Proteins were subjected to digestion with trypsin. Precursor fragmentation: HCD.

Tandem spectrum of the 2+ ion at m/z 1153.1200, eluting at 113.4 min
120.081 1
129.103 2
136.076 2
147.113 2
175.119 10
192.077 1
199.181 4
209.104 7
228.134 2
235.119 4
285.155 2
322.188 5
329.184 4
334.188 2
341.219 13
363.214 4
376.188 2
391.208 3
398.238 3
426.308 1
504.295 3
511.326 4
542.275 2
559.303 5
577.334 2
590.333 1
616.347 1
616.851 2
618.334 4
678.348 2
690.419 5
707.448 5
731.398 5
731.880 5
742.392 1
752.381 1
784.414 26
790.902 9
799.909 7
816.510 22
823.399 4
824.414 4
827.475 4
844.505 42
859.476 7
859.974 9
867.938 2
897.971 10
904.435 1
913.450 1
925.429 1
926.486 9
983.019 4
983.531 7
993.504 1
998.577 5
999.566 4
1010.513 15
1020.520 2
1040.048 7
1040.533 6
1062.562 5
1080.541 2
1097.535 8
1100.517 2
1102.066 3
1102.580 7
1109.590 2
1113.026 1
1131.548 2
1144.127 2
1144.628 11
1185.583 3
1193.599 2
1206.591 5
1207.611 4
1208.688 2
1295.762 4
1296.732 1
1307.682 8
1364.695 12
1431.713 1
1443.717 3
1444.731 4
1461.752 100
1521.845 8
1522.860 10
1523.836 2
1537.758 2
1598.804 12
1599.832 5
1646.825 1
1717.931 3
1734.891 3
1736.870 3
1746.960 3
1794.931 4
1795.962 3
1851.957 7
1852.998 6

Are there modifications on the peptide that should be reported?
No modifications to list.

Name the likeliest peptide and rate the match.
IINLGPVHPGPLSPEPQPMGVR
P(correct): 90%
Other contenders: nothing close

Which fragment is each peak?
y1+ at 175.119 | a2+ at 199.181 | internal-IN at 228.134 | internal-HP at 235.119 | internal-NLG at 285.155 | internal-PVH at 334.188 | b3+ at 341.219 | internal-GPVH at 391.208 | internal-INLG at 398.238 | b5+ at 511.326 | y5-NH3+ at 542.275 | y5+ at 559.303 | b7-NH3+ at 690.419 | b7+ at 707.448 | y7+ at 784.414 | y15-H2O++ at 790.902 | y15++ at 799.909 | a8+ at 816.510 | b8-NH3+ at 827.475 | b8+ at 844.505 | y17++ at 897.971 | y8+ at 913.450 | y18++ at 926.486 | y19++ at 983.019 | b10+ at 998.577 | y9+ at 1010.513 | y20++ at 1040.048 | y10+ at 1097.535 | parent-H2O++ at 1144.127 | parent-NH3++ at 1144.628 | y11-NH3+ at 1193.599 | b13+ at 1295.762 | y12+ at 1307.682 | y13+ at 1364.695 | y14-NH3+ at 1444.731 | y14+ at 1461.752 | b15+ at 1521.845 | b15+ iso1 at 1522.860 | y15+ at 1598.804 | b17+ at 1746.960 | y17+ at 1794.931 | y18+ at 1851.957

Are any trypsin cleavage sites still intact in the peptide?
Missed cleavages: none.

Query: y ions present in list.
y1, y5, y7, y8, y9, y10, y12, y13, y14, y15, y17, y18, y19 and y20.